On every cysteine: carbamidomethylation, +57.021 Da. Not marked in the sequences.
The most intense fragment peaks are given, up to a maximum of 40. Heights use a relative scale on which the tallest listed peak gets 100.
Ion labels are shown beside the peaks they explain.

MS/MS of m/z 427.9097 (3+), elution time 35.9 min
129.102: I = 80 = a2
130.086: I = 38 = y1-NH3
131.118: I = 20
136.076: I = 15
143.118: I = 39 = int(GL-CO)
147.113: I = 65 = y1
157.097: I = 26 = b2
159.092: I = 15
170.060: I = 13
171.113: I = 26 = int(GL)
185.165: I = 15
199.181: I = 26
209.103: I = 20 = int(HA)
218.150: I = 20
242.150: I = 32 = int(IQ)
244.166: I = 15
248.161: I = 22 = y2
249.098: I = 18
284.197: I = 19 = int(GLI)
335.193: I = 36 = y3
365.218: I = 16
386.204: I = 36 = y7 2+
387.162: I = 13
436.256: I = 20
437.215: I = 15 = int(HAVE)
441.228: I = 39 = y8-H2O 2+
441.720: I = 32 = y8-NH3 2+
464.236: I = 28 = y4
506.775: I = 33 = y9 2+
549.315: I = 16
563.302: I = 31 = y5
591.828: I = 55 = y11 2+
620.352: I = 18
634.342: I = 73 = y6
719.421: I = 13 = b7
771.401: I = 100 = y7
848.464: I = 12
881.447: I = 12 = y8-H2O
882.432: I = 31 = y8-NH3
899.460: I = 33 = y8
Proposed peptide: VGLIQHAVESTK
Posterior probability: 99%
Monoisotopic mass: 1280.7089 Da
Intensity explained: 79%
Cleavages seen: 11 of 11
Stretches of unproven order: none

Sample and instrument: Species in the dataset: Sulfurospirillum multivorans and Sulfurospirillum cavolei NBRC 109482. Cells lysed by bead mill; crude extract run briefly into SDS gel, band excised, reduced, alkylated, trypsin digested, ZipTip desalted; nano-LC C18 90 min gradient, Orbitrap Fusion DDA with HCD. The sample was digested using trypsin. Fragmentation by HCD; spectra measured on Orbitrap Fusion.